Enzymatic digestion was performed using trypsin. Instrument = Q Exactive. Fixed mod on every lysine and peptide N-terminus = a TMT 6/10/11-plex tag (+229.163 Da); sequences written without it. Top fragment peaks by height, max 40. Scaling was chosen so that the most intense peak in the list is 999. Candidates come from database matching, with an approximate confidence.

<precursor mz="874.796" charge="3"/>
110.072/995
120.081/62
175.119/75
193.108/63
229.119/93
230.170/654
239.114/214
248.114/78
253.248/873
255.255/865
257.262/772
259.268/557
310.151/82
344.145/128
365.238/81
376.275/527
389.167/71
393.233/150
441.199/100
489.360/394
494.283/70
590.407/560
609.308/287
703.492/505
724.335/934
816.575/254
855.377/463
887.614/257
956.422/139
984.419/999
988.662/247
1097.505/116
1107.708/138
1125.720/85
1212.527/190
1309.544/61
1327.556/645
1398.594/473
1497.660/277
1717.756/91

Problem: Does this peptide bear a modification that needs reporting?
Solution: None to report.

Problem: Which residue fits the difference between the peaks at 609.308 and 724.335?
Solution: The distance between the peaks is 115.027, which fits the residue mass of aspartate (D), 115.027.

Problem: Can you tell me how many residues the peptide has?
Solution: Length: 19 residues.

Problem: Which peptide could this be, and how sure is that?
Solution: YTDDMELDDAVHTAILTLK
Estimated confidence: very high, 99%

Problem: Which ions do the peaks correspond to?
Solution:
984.42,b(6)
110.07,H immonium
724.34,b(4)
230.17,tag ion
1327.56,b(9)
590.41,y(3)
376.28,y(1)
703.49,y(4)
1398.59,b(10)
855.38,b(5)
489.36,y(2)
609.31,b(3)
1497.66,b(11)
887.61,y(6)
816.58,y(5)
988.66,y(7)
239.11,int. HT
1212.53,b(8)
393.23,b(1)
956.42,a(6)
1107.71,y(8)-H2O
344.15,int. LDD
1097.51,b(7)
229.12,int. LD
1717.76,b(13)-H2O
1125.72,y(8)
310.15,int. HTA
365.24,a(1)
494.28,b(2)
1309.54,b(9)-H2O

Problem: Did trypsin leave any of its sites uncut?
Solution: Zero missed sites.

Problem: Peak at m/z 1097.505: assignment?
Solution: The identity of the m/z 1097.505 peak is b(7): the first 7 residues (YTDDMEL), charge 1+.

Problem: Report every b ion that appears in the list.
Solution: b1, b2, b3, b4, b5, b6, b7, b8, b9, b10 and b11.